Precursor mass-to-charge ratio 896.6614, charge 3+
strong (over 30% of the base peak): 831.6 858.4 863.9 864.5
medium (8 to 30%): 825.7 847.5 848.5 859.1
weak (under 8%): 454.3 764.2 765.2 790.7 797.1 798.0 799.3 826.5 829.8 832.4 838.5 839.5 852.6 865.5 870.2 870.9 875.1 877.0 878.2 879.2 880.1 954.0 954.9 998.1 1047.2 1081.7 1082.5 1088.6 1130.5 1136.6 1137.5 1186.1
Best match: NSVQS[+79.9663]GES[+79.9663]DS[+79.9663]DEEEESREPPIK
Conf.: unlikely, 30%
Competing matches: NSVQS[+79.9663]GESDS[+79.9663]DEEEES[+79.9663]REPPIK (unlikely, 15%); NSVQS[+79.9663]GES[+79.9663]DSDEEEES[+79.9663]REPPIK (unlikely, 15%); NS[+79.9663]VQSGES[+79.9663]DS[+79.9663]DEEEESREPPIK (unlikely, 10%)
The fragments leave the site open.
Neutral mass: 2686.962 Da
Peak assignments, taking the likeliest candidate:
454.3: y4
858.4: b14-18^2+
859.1: y21^3+
863.9: precursor-98^3+
954.0: y15^2+
998.1: y17-98^2+
1081.7: y18-98^2+
1130.5: y18^2+

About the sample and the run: This one is from Mus musculus. The sample: material: hippocampus; time: 9 months of age; extract: TiO2-enriched phosphopeptides. The protease used was trypsin. Tandem mass spectra were obtained on LTQ Orbitrap Elite by means of CID fragmentation. Low-resolution MS/MS; allow 0.5 m/z on fragment masses.